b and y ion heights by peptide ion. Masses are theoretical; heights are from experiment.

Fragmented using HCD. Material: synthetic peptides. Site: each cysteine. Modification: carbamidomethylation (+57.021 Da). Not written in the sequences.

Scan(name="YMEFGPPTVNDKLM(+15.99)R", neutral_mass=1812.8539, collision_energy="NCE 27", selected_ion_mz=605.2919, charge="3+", peak_list={175.119: (3, "y1"), 295.111: (32, "b2"), 424.154: (22, "b3"), 435.238: (5, "y3"), 545.290: (11, "y9++"), 563.333: (5, "y4"), 571.222: (3, "b4"), 593.816: (77, "y10++"), 622.327: (84, "y11++"), 628.244: (3, "b5"), 678.360: (3, "y5"), 695.861: (71, "y12++"), 760.382: (100, "y13++"), 792.403: (6, "y6"), 825.903: (18, "y14++"), 891.472: (3, "y7"), 992.519: (1, "y8"), 1089.572: (12, "y9"), 1186.625: (1, "y10")})

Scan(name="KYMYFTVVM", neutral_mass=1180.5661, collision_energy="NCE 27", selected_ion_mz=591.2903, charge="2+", peak_list={150.058: (50, "y1"), 249.127: (47, "y2"), 417.696: (5, "b6++"), 423.206: (3, "b3"), 467.231: (1, "b7++"), 586.269: (5, "b4"), 596.311: (1, "y5"), 733.338: (10, "b5"), 834.385: (26, "b6"), 933.454: (100, "b7"), 1032.522: (38, "b8")})

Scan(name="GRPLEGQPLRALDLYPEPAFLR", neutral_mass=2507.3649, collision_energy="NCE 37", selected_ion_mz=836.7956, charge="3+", peak_list={175.119: (52, "y1"), 214.130: (32, "b2"), 415.232: (6, "y7++"), 552.817: (9, "b10++"), 553.306: (14, "y9++"), 553.309: (14, "b5"), 603.361: (64, "y5"), 702.391: (95, "b13++"), 702.880: (60, "y12++"), 738.389: (33, "b7"), 758.933: (20, "b14++"), 829.457: (52, "y7"), 837.472: (100, "y14++"), 840.465: (27, "b15++"), 885.999: (10, "y15++"), 953.513: (33, "b17++"), 978.539: (23, "y17++"), 992.520: (14, "y8"), 1037.558: (9, "b19++"), 1043.060: (11, "y18++"), 1105.604: (57, "y9"), 1111.092: (7, "b20++"), 1148.128: (59, "y20++"), 1220.631: (9, "y10"), 1404.752: (12, "y12")})

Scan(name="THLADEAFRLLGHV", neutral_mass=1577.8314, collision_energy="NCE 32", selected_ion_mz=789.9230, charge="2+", peak_list={239.114: (100, "b2"), 255.145: (12, "y2"), 312.167: (15, "y3"), 352.198: (50, "b3"), 423.235: (6, "b4"), 538.262: (7, "b5"), 577.801: (3, "b10++"), 662.854: (5, "b12++"), 694.436: (5, "y6"), 731.383: (10, "b13++"), 739.399: (15, "y13++"), 841.504: (5, "y7"), 912.541: (12, "y8"), 1041.584: (20, "y9"), 1154.595: (3, "b10"), 1156.611: (18, "y10"), 1227.648: (60, "y11"), 1267.679: (7, "b11"), 1324.701: (11, "b12"), 1340.732: (55, "y12")})

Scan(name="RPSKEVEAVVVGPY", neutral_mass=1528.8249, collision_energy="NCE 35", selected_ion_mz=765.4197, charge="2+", peak_list={182.081: (2, "y1"), 254.161: (6, "b2"), 279.134: (100, "y2"), 336.155: (41, "y3"), 341.193: (1, "b3"), 413.725: (1, "b7++"), 449.243: (10, "b8++"), 469.288: (2, "b4"), 498.777: (21, "b9++"), 548.311: (3, "b10++"), 598.331: (6, "b5"), 697.399: (5, "b6"), 826.442: (9, "b7"), 897.479: (8, "b8"), 996.547: (21, "b9"), 1095.616: (28, "b10"), 1194.684: (14, "b11"), 1251.706: (21, "b12")})